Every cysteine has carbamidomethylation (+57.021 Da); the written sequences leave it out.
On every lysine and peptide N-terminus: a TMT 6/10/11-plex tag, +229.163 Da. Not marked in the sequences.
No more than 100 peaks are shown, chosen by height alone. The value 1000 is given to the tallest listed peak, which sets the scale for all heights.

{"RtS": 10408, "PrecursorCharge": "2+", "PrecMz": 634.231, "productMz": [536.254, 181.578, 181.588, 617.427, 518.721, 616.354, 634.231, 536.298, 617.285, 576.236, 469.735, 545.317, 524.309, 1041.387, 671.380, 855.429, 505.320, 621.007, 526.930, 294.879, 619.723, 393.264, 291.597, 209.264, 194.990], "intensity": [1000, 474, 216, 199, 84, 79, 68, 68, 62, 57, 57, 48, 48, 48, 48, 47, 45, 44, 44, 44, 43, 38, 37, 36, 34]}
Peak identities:
b2: 524.31
p++: 634.23
b3: 671.38
b5-H3PO4: 855.43
Rank 1: FFFS(+79.97)DT(+79.97)D [90%]
Modified residues: phosphorylation on S4 and phosphorylation on T6
Elemental formula: C50[13C]4H73N8[15N]O22P2
Matched intensity: 7%
Protein's organism: Plasmodium falciparum
Neutral mass: 1266.447 Da

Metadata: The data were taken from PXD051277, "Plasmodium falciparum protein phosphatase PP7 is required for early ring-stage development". Organism: Plasmodium falciparum 3D7. Recorded for this sample: strain: 3D7 DiCre PP7-HA:loxP; material: schizonts (saponin-lysed parasite pellet); medium: RPMI 1640 with Albumax II in human erythrocytes; extract: SMOAC phosphopeptide enrichment, basic reversed-phase fractionation; tmt channels: vehicle (DMSO) vs rapamycin-induced PP7 disruption, 5 each; fraction: fraction 4. Peptides were produced with trypsin as the protease. The spectra come from Orbitrap Eclipse, and fragmentation was by CID.